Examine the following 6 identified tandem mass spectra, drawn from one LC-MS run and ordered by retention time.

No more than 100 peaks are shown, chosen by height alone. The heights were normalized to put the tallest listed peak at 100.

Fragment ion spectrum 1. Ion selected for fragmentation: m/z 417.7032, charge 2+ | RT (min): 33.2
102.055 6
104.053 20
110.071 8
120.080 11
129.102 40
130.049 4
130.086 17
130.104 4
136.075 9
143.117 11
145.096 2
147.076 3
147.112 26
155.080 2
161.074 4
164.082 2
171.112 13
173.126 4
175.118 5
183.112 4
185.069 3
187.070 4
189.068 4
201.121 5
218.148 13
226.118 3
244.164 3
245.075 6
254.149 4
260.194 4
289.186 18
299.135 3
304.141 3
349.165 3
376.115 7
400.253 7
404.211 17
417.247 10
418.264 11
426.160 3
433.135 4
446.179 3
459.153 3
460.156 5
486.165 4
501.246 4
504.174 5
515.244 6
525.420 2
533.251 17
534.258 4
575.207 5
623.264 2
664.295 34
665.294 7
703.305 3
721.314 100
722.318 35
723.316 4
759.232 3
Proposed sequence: LGMEDAAK
Reliability: 99%
Modifications: none
Chemical formula: C34H59N9O13S
Matched intensity: 75%
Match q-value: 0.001
Annotation: y1 at 147.112 | y2 at 218.148 | y3 at 289.186 | y4 at 404.211 | y5 at 533.251 | y6 at 664.295 | y7 at 721.314 | b2 at 171.112 | y1-H2O at 129.102 | y1-NH3 at 130.086 | y2-NH3 at 201.121 | y5-H2O at 515.244 | y7-H2O at 703.305 | a2 at 143.117 | int. GM-CO at 161.074 | int. DA at 187.070 | int. GM at 189.068 | int. ED at 245.075 | int. MED at 376.115 | int. GMED at 433.135 | Imm-E at 102.055 | Imm-M at 104.053 | y1-H2O iso1 at 130.104 | y5 iso1 at 534.258 | y6 iso1 at 665.294 | y7 iso1 at 722.318 | y7 iso2 at 723.316

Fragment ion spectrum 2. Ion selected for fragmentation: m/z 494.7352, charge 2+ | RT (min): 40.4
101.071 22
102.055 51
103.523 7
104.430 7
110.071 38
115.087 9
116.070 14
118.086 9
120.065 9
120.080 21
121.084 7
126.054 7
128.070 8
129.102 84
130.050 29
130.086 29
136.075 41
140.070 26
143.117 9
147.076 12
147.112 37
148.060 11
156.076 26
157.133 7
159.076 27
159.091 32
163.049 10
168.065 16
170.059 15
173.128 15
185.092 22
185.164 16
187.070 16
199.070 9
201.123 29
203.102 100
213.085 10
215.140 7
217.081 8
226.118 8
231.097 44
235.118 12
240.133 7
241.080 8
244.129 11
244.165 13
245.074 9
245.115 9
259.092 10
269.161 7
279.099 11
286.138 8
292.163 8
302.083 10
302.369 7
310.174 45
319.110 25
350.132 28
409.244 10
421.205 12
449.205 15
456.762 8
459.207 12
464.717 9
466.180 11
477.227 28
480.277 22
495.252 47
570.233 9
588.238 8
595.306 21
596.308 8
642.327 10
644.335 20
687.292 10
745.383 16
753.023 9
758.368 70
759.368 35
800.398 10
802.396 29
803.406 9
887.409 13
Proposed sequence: ETYVDAYK
Reliability: 90%
Modifications: none
Chemical formula: C45H65N9O16
Matched intensity: 40%
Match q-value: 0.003
Annotation: y1 at 147.112 | y2 at 310.174 | y5 at 595.306 | y6 at 758.368 | b2 at 231.097 | y1-H2O at 129.102 | y1-NH3 at 130.086 | y2-H2O at 292.163 | y7-H2O++ at 421.205 | b2-H2O at 213.085 | a1 at 102.055 | a2 at 203.102 | int. VDA at 286.138 | int. DAY at 350.132 | Imm-Y at 136.075 | y5 iso1 at 596.308 | y6 iso1 at 759.368

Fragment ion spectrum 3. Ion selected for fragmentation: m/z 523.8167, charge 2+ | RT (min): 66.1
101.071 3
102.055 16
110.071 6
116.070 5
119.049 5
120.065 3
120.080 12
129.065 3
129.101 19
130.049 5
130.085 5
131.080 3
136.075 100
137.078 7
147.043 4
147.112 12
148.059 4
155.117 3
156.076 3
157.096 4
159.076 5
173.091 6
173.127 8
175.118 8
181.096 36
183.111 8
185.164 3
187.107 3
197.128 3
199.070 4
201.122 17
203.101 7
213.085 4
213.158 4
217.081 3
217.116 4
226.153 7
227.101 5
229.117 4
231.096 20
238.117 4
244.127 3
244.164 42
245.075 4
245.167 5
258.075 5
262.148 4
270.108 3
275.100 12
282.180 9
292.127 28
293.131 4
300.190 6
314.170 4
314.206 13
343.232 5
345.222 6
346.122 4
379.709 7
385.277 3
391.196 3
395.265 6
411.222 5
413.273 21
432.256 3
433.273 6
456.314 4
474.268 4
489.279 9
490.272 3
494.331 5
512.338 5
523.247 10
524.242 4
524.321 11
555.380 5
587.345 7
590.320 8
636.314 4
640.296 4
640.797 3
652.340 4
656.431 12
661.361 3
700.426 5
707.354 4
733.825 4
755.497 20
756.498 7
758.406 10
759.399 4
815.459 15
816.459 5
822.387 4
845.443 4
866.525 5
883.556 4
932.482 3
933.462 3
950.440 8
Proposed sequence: YQVTVLVPK
Reliability: 99%
Modifications: none
Chemical formula: C50H83N11O13
Matched intensity: 45%
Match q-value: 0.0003
Annotation: y1 at 147.112 | y2 at 244.164 | y3 at 343.232 | y4 at 456.314 | y5 at 555.380 | y6 at 656.431 | y7 at 755.497 | y8 at 883.556 | b2 at 292.127 | b3 at 391.196 | y1-H2O at 129.101 | y1-NH3 at 130.085 | y2-H2O at 226.153 | y8-NH3 at 866.525 | y8-H2O++ at 433.273 | b2-NH3 at 275.100 | int. VTV-H2O at 282.180 | int. VTV at 300.190 | int. TVL at 314.206 | int. VTVL at 413.273 | Imm-Q at 101.071 | Imm-Y at 136.075 | Imm-Y iso1 at 137.078 | y2 iso1 at 245.167 | b2 iso1 at 293.131 | y7 iso1 at 756.498

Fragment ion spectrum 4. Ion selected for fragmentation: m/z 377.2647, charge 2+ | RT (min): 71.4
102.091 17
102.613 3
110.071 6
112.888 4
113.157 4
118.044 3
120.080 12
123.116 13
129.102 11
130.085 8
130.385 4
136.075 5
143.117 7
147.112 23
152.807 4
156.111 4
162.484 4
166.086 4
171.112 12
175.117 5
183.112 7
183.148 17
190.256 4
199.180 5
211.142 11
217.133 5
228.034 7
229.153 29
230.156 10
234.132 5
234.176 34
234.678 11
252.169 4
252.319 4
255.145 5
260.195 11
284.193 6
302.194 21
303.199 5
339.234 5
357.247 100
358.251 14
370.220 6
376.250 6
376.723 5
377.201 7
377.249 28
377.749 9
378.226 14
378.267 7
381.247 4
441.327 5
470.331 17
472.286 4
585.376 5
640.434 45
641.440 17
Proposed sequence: LGIIPLK
Reliability: 99%
Modifications: none
Chemical formula: C37H68N8O8
Matched intensity: 47%
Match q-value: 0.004
Annotation: y1 at 147.112 | y2 at 260.195 | y3 at 357.247 | y4 at 470.331 | y6 at 640.434 | b2 at 171.112 | b3 at 284.193 | y1-H2O at 129.102 | y1-NH3 at 130.085 | y3-H2O at 339.234 | a2 at 143.117 | int. IP-CO at 183.148 | int. IP at 211.142 | int. GIIP at 381.247 | y3 iso1 at 358.251 | y6 iso1 at 641.440

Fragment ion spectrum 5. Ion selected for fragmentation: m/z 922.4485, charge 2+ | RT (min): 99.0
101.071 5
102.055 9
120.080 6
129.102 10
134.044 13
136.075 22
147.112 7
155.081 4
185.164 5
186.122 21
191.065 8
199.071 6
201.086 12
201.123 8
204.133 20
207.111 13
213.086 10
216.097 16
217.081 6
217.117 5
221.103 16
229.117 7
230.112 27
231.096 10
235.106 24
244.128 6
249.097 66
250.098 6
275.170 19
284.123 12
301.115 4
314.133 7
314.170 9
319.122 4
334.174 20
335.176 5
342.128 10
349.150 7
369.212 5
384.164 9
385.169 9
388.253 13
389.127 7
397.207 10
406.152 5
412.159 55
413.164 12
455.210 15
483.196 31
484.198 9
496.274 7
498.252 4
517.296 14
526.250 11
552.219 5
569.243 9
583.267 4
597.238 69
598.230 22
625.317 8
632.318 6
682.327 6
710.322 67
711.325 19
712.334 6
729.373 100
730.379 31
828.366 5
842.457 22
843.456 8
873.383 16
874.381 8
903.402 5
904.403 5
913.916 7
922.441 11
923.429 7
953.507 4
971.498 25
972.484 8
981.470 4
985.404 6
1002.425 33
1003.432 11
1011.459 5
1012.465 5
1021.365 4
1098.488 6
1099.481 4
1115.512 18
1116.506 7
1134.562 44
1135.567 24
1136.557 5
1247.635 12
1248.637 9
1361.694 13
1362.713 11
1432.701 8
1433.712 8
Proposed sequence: (-17.03)-QHYANLYEIPDELAGK
Reliability: 99%
Modifications: cyclisation to pyroglutamate on the N-terminus
Chemical formula: C84H122N20O27
Matched intensity: 74%
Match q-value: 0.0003
Annotation: y1 at 147.112 | y2 at 204.133 | y3 at 275.170 | y4 at 388.253 | y5 at 517.296 | y6 at 632.318 | y7 at 729.373 | y8 at 842.457 | y9 at 971.498 | y10 at 1134.562 | y11 at 1247.635 | y12 at 1361.694 | b2 at 249.097 | b3 at 412.159 | b4 at 483.196 | b5 at 597.238 | b6 at 710.322 | b7 at 873.383 | b8 at 1002.425 | b9 at 1115.512 | y1-H2O at 129.102 | y2-H2O at 186.122 | b8-NH3 at 985.404 | b9-NH3 at 1098.488 | a2 at 221.103 | a3 at 384.164 | a5 at 569.243 | a6 at 682.327 | precursor++ at 922.441 | int. YA-CO at 207.111 | int. PD at 213.086 | int. YA at 235.106 | int. ELA at 314.170 | int. PDE at 342.128 | int. YAN at 349.150 | int. EIPD at 455.210 | int. PDELA at 526.250 | int. PDELAG at 583.267 | Imm-Q at 101.071 | Imm-E at 102.055 | Imm-Y at 136.075 | b2 iso1 at 250.098 | b3 iso1 at 413.164 | b4 iso1 at 484.198 | b6 iso1 at 711.325 | b6 iso2 at 712.334 | y7 iso1 at 730.379 | y8 iso1 at 843.456 | b7 iso1 at 874.381 | b8 iso1 at 1003.432 | b9 iso1 at 1116.506 | y10 iso1 at 1135.567 | y11 iso1 at 1248.637

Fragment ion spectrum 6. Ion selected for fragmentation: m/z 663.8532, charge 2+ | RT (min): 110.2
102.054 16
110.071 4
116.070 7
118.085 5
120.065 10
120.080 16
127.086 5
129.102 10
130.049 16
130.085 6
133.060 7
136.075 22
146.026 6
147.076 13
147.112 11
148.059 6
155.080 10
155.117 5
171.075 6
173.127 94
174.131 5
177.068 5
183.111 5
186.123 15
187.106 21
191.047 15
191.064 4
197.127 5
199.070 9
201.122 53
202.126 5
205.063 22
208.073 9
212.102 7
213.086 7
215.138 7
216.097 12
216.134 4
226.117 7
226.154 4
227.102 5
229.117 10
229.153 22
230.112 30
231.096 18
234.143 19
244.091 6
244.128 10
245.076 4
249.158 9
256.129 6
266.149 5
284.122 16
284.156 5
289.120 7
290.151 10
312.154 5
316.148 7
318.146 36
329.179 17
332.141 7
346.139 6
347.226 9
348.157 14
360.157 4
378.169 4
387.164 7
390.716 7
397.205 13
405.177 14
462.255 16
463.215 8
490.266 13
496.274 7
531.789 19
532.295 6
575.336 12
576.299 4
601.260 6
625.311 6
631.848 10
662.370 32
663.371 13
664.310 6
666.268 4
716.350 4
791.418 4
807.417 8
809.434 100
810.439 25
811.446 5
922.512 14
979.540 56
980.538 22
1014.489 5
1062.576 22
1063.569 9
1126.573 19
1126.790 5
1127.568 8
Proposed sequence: SIM(+15.99)GIFSLDLSK
Reliability: 99%
Modifications: oxidation on M3
Chemical formula: C59H99N13O19S
Matched intensity: 49%
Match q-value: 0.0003
Annotation: y1 at 147.112 | y2 at 234.143 | y3 at 347.226 | y4 at 462.255 | y5 at 575.336 | y7 at 809.434 | y8 at 922.512 | y9 at 979.540 | y10 at 1126.573 | b2 at 201.122 | b3 at 348.157 | b4 at 405.177 | y1-H2O at 129.102 | y1-NH3 at 130.085 | y2-H2O at 216.134 | y7-H2O at 791.418 | y10-CH4SO at 1062.576 | b2-H2O at 183.111 | b4-H2O at 387.164 | a2 at 173.127 | precursor-CH4SO++ at 631.848 | int. SLD at 316.148 | int. IM(+15.99)G at 318.146 | int. FSLD at 463.215 | Imm-F at 120.080 | a2 iso1 at 174.131 | b2 iso1 at 202.126 | y7 iso1 at 810.439 | y7 iso2 at 811.446 | y9 iso1 at 980.538 | y10 iso1 at 1127.568

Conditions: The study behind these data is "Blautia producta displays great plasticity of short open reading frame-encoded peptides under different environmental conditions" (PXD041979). Derived from Blautia producta ATCC 27340 = DSM 2950. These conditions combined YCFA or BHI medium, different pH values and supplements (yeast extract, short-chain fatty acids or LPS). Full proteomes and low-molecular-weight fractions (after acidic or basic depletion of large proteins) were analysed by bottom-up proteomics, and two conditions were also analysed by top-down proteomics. Sample details: strain: DSM 2950; genome: CP039126; material: cells; time: exponential phase; medium: YCFA; extract: low-molecular-weight fraction, basic depletion (ACN/TEAB). The peptides come from proteins digested with trypsin. The method of fragmentation was HCD.